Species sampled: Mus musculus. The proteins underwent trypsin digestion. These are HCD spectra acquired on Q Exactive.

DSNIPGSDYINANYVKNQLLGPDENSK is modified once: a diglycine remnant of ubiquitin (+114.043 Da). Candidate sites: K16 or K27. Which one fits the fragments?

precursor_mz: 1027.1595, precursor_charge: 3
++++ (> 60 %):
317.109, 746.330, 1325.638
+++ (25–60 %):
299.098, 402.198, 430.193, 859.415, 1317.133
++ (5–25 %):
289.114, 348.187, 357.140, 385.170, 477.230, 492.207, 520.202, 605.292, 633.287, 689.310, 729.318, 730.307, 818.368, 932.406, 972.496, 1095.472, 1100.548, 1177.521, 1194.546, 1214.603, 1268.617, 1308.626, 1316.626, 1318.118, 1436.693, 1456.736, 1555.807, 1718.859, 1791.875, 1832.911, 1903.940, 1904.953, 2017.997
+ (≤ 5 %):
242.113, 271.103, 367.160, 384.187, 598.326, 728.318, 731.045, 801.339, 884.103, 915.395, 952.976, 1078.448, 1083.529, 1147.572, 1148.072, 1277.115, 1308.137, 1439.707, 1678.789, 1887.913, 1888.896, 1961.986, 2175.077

The modification is placed on K16, which gives DSNIPGSDYINANYVK[+114.0429]NQLLGPDENSK. Putting the modification on K16 matches y6 at 689.310, y7 at 746.330 and y8 at 859.415; putting it on K27 does not.

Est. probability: 99%
Explained peaks: 317.109 b3 | 1325.638 y23 2+ | 746.330 y7 | 859.415 y8 | 402.198 a4 | 299.098 b3-H2O | 430.193 b4 | 1317.133 y23-NH3 2+ | 689.310 y6 | 1214.603 y11 | 1456.736 y12 | 972.496 y9 | 520.202 internal PGSDY | 289.114 a3 | 357.140 internal PGSD | 633.287 internal PGSDYI | 477.230 y4 | 2017.997 y17 | 1832.911 y15 | 1555.807 y13 | 1718.859 y14 | 348.187 y3 | 1903.940 y16 | 1100.548 y10 | 1316.626 y23-H2O 2+ | 1148.072 y19 2+ isotope | 1439.707 y12-NH3 | 728.318 y7-H2O | 1083.529 y10-NH3 | 1277.115 y22 2+ | 598.326 internal K[+114.0429]NQL | 1147.572 y19 2+ | 242.113 internal PGS